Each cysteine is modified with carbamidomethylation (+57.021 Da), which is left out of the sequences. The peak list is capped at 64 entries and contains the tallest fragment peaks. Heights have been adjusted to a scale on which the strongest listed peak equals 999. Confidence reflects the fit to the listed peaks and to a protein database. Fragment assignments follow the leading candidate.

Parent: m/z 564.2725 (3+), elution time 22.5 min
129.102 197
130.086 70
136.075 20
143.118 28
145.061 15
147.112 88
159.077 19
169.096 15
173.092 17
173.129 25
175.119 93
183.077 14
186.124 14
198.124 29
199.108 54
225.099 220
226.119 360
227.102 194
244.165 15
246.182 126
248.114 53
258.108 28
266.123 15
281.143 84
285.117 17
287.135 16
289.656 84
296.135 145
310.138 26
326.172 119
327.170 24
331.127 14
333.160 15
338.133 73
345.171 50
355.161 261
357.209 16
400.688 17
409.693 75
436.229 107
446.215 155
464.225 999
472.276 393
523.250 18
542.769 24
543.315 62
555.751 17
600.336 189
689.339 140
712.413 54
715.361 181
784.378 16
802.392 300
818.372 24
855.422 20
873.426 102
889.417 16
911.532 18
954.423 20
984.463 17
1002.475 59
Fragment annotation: y1-H2O 129.102, y1-NH3 130.086, y1 147.112, internal-SA 159.077, internal-AP 169.096, internal-PQ-CO 198.124, internal-PE-CO 199.108, b2 225.099, internal-PQ 226.119, internal-PE 227.102, y2 246.182, internal-QE 258.108, b6++ 281.143, b3 296.135, internal-PEV 326.172, internal-ASN(+0.98)G 331.127, b7++ 345.171, internal-PQE 355.161, y3-H2O 357.209, b8-H2O++ 400.688, b8++ 409.693, a5 436.229, b5-H2O 446.215, b5 464.225, y4 472.276, internal-PAPQE 523.250, y5 543.315, y6 600.336, b7 689.339, y7 715.361, y8-H2O 784.378, y8 802.392, b8 818.372, y9-H2O 855.422, y9 873.426, b9 889.417, y10-H2O 984.463, y10 1002.475
Peptide: HSAPAPQEASN(+0.98)GAPEVK, probability 0.99
Modifications: deamidation on N11
Chemical formula: C71H111N21O27
Calculated mass: 1689.7958 Da
Matched intensity: 88%
Cleavages seen: 13 of 16
Protein: Coronin (DPMN_178952, A0A9D4EDQ1)
Position in protein: 426-442
Taxon: Dreissena polymorpha

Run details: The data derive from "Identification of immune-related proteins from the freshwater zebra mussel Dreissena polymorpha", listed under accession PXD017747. The sample under study is from Dreissena polymorpha. Digestion enzyme: trypsin. The mass spectrometer was Q Exactive HF.